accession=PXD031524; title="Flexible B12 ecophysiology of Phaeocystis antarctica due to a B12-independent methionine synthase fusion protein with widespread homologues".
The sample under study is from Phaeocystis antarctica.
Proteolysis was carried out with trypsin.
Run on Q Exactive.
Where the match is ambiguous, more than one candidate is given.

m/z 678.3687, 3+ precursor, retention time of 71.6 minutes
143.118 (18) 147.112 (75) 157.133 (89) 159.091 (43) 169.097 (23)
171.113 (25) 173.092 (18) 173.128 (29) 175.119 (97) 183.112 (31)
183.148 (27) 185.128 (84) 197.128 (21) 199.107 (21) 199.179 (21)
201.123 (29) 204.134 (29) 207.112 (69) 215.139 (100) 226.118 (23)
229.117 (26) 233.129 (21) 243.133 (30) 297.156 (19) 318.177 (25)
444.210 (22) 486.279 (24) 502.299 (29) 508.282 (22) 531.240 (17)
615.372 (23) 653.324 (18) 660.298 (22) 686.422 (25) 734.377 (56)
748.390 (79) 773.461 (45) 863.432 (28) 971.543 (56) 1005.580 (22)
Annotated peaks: y1 = 147.112; y2 = 204.134; y3 = 318.177; y5 = 502.299; y6 = 615.372; y7 = 686.422; y8 = 773.461; y10 = 971.543; y10(2+) = 486.279; b2 = 185.128; a2 = 157.133
Plausible peptides: {"AILSSM[Oxidation]AATISPTSAIALNGK": 0.90}
Elemental formula: C87H153N23O30S
Precursor error: -1.6 ppm
Cleavages seen: 9 of 20
From protein: AMP-dependent synthetase/ligase domain-containing protein (PANT1444_LOCUS4087, A0A7S0E8W3)
Location: 261-281
Measured neutral mass: 2032.084 Da
Residues the ladder does not order: A1-I2, L3-S11, P12-T13, A17-L18